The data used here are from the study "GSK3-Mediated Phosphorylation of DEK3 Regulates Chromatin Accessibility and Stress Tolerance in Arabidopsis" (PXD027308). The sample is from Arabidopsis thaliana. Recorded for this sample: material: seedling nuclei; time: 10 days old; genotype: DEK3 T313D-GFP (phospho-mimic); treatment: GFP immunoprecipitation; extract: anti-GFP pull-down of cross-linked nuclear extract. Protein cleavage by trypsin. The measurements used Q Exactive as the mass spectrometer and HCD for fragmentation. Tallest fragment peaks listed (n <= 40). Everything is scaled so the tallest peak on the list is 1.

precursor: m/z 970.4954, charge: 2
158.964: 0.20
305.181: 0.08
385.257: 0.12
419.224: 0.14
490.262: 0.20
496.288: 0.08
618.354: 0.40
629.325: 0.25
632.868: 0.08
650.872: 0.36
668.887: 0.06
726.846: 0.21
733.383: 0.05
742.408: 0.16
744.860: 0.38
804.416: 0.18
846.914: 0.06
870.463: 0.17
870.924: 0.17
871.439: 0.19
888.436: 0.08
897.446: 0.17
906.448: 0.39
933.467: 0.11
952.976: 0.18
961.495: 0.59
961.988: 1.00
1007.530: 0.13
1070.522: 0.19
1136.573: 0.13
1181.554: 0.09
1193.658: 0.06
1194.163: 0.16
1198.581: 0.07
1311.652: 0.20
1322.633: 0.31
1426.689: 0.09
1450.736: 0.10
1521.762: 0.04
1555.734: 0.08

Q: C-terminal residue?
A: That is lysine (K).

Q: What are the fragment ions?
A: 305.181 y3 +GTK, 419.224 y4 +N, 490.262 y5 +A, 618.354 y6 +K, 733.383 y7 +D, 804.416 y8 +A, 933.467 y9 +E, 1070.522 y10 +H, 1198.581 y11 +Q, 1311.652 y12 +I, 1426.689 y13 +D, 1555.734 y14 +E, 870.924 y16++ +GK, 906.448 y17++ +A, 385.257 b4, 629.325 b6 +ED, 742.408 b7 +I, 870.463 b8 +Q, 1007.530 b9 +H, 1136.573 b10 +E, 1322.633 b12 +AD, 1450.736 b13 +K, 1521.762 b14 +A, 846.914 b16++ +NG, 897.446 b17++ +T, 1181.554 y11-NH3, 496.288 b5-H2O, 888.436 b17-H2O++, 961.495 p-H2O++, 961.988 p-NH3++

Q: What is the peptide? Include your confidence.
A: KAGKEDIQHEADKANGTK, 0.99

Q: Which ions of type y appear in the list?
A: y3, y4, y5, y6, y7, y8, y9, y10, y11, y12, y13, y14, y16 and y17.

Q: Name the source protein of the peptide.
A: DEK domain-containing chromatin-associated protein 3 (DEK3, Q9SUA1), residues 157 to 174 (other genes whose proteins hold it: 2).

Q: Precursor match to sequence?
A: The theoretical m/z is 970.4952, which gives an error of +0.2 ppm.